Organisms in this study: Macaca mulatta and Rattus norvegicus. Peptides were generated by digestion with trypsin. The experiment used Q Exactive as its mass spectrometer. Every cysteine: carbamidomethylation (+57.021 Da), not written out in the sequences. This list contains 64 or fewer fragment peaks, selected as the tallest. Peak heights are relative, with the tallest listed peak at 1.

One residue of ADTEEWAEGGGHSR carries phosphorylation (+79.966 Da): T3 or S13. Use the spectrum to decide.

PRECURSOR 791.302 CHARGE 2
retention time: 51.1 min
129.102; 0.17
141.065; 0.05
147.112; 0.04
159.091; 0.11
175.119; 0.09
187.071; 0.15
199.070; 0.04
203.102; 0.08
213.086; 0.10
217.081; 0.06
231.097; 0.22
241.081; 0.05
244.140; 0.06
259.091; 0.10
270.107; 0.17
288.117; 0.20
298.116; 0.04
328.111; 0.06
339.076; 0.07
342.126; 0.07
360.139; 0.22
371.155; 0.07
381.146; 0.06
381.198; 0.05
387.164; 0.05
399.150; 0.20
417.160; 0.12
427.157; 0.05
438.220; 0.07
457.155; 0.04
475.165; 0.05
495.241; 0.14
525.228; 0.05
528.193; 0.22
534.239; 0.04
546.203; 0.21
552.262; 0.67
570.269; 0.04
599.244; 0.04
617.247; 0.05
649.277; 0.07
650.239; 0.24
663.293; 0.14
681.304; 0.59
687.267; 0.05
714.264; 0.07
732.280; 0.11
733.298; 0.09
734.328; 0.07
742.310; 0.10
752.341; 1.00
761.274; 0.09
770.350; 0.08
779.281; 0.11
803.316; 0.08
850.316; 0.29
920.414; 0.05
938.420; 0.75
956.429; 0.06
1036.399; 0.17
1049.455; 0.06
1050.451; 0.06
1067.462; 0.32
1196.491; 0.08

The evidence from b5 at 546.203, y6 at 650.239 and y8 at 850.316 fits S13 and not T3. It is on S13, making the peptide ADTEEWAEGGGHS(ph)R.

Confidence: 99%
Annotation: 159.091: W immonium; 175.119: y1; 187.071: b2; 199.070: int(DT-H2O); 203.102: int(TE-CO); 213.086: int(TE-H2O); 217.081: int(DT); 231.097: int(TE); 241.081: int(EE-H2O); 244.140: y2-H3PO4; 259.091: int(EE); 270.107: b3-H2O; 288.117: b3; 342.126: int(TEE-H2O); 360.139: int(TEE); 381.198: y3-H3PO4; 387.164: int(EWA); 399.150: b4-H2O; 417.160: b4; 438.220: y4-H3PO4; 475.165: int(DTEE); 495.241: y5-H3PO4; 528.193: b5-H2O; 534.239: y10-H3PO4^2; 546.203: b5; 552.262: y6-H3PO4; 649.277: y12-H3PO4^2; 650.239: y6; 681.304: y7-H3PO4; 714.264: b6-H2O; 732.280: b6; 742.310: prec-H3PO4^2; 752.341: y8-H3PO4; 761.274: y7-H2O; 779.281: y7; 803.316: b7; 850.316: y8; 938.420: y9-H3PO4; 1036.399: y9; 1067.462: y10-H3PO4